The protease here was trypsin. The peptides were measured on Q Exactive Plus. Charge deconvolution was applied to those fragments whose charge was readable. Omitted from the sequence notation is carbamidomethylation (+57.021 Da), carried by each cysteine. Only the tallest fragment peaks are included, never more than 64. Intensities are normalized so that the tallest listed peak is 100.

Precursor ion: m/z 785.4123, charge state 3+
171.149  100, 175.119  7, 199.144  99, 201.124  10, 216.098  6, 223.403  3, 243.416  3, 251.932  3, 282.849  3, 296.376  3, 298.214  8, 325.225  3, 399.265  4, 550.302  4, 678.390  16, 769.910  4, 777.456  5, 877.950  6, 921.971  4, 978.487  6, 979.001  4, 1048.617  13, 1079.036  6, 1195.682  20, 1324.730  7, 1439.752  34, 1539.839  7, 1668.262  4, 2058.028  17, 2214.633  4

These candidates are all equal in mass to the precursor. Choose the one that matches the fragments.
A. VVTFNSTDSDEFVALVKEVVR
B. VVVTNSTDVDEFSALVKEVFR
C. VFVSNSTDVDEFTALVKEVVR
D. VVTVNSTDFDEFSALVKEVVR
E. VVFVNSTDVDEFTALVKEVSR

B

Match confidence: 99%
Peak assignments: 171.149: a2 | 175.119: y1 | 199.144: b2 | 201.124: internal-VT | 216.098: internal-TN | 298.214: b3 | 399.265: b4 | 550.302: y4 | 678.390: y5 | 769.910: y13 2+ | 777.456: y6 | 877.950: y15 2+ | 978.487: y17 2+ | 1048.617: y9 | 1195.682: y10 | 1324.730: y11 | 1439.752: y12